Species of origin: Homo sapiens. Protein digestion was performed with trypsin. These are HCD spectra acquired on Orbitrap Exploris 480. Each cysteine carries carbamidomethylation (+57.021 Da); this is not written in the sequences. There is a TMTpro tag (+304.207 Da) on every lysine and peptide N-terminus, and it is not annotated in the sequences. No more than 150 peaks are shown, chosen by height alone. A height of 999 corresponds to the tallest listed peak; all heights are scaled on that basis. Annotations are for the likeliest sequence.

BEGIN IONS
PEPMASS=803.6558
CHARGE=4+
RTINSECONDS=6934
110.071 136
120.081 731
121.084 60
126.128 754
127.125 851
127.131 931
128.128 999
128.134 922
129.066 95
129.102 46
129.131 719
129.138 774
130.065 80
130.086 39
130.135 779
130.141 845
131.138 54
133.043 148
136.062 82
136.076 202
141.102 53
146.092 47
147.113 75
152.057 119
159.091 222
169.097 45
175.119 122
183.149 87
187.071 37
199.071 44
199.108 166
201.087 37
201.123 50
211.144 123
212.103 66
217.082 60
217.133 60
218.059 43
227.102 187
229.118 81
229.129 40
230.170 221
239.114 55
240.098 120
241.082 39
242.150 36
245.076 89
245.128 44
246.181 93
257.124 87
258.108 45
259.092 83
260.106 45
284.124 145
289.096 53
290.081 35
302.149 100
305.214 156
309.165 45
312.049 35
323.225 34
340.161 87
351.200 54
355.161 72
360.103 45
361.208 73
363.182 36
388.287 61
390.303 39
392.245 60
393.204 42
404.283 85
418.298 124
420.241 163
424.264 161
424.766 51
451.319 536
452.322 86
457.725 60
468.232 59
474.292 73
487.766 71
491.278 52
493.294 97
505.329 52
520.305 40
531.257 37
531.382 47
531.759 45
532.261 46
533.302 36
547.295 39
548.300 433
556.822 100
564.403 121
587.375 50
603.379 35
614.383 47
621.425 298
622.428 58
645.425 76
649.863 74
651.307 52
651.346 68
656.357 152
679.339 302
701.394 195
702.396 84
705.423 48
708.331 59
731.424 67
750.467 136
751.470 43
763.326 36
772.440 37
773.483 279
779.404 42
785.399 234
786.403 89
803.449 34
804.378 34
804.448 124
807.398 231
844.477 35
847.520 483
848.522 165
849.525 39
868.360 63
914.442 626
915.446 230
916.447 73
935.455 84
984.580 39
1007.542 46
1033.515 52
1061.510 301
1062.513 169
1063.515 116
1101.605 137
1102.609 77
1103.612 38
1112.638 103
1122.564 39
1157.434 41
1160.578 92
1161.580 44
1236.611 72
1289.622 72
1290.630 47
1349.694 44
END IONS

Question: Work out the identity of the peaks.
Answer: 451.319 y1, 564.403 y2, 621.425 y3, 750.467 y4, 847.520 y5, 424.264 y5++, 392.245 b1, 493.294 b2, 656.357 b3, 785.399 b4, 914.442 b5, 1061.510 b6, 1160.578 b7, 1289.622 b8, 1033.515 a6, 284.124 int(PEG), 360.103 int(DED), 120.081 immonium F, 136.076 immonium Y, 305.214 cleaved tag, 126.128 reporter ion, 127.125 reporter ion, 127.131 reporter ion, 128.128 reporter ion, 128.134 reporter ion, 129.131 reporter ion, 129.138 reporter ion, 130.135 reporter ion, 130.141 reporter ion, 131.138 reporter ion, 121.084 immonium F M+1, 424.766 y5++ M+1, 452.322 y1 M+1, 622.428 y3 M+1, 751.470 y4 M+1, 786.403 b4 M+1, 848.522 y5 M+1, 849.525 y5 M+2, 915.446 b5 M+1, 916.447 b5 M+2, 1062.513 b6 M+1, 1063.515 b6 M+2, 1161.580 b7 M+1, 1290.630 b8 M+1

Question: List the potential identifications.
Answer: STYEEFVEGTGSLDEDTSLPEGLK
Estimated confidence: 99%

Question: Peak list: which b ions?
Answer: b1, b2, b3, b4, b5, b6, b7 and b8.

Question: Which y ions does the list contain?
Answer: y1, y2, y3, y4 and y5.